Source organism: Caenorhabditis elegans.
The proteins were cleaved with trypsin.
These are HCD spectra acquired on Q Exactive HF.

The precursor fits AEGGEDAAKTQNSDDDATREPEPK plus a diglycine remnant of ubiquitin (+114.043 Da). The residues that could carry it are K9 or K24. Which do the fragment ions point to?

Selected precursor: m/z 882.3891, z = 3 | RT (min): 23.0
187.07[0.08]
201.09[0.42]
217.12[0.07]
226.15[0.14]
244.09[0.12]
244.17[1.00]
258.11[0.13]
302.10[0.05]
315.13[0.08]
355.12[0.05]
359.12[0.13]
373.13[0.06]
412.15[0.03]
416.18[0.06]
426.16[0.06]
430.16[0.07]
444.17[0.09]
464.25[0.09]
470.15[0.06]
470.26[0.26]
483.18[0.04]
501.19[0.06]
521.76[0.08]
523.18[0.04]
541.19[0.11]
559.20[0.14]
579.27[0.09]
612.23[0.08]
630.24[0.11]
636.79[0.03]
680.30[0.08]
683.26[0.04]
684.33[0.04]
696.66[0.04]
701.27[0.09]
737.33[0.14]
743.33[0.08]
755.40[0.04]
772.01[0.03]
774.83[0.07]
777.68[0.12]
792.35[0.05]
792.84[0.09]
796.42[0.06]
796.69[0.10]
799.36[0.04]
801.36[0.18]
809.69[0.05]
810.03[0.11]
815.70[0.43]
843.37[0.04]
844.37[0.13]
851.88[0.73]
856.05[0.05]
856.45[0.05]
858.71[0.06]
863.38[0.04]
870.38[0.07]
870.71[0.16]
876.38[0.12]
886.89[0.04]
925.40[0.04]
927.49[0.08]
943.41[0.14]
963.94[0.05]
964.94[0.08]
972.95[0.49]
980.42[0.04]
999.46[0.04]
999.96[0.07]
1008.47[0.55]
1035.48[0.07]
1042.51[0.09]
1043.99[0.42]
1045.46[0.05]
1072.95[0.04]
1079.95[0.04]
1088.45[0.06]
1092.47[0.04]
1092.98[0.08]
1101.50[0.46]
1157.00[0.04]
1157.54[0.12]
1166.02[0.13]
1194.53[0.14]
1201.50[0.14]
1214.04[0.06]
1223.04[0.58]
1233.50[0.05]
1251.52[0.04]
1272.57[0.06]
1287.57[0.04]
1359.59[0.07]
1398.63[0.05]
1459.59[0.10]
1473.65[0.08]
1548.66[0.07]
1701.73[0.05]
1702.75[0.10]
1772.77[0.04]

The evidence from y2 at 244.17, y4 at 470.26 and y15^2 at 851.88 fits K9 and not K24. AEGGEDAAK(gg)TQNSDDDATREPEPK, modified at K9.

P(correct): 99%
Marked peaks:
244.17,y2
851.88,y15^2
1223.04,y22^2
1008.47,y17^2
972.95,y16^2
1101.50,y19^2
815.70,y22^3
201.09,b2
1043.99,y18^2
470.26,y4
801.36,y14^2
226.15,y2-H2O
559.20,b6
1201.50,b22^2
943.41,b9
737.33,y13^2
1194.53,y21^2
359.12,int(GGED)
258.11,b3
1166.02,y20^2
876.38,precursor-H2O^3
244.09,int(EGG)
1157.54,y10
541.19,b6-H2O
630.24,b7
796.69,y21^3
1702.75,y15
792.84,y14-NH3^2
1042.51,y9
444.17,b5
579.27,y10^2
464.25,y8^2
701.27,b8
612.23,b7-H2O
315.13,b4
521.76,y9^2
680.30,y12^2
1092.98,y19-NH3^2
187.07,int(EG)
1473.65,y13
927.49,y8
1359.59,y12
1035.48,y18-NH3^2
999.96,y17-NH3^2
1088.45,b20^2
373.13,int(EGGE)
1214.04,y22-H2O^2
416.18,a5
1272.57,y11
426.16,b5-H2O
858.71,y23^3
963.94,y16-H2O^2
302.10,int(GED)
856.45,y7
792.35,y14-H2O^2
683.26,b8-H2O
925.40,b9-H2O
999.46,y17-H2O^2
755.40,y6
1079.95,b20-NH3^2
1287.57,y23^2
636.79,y11^2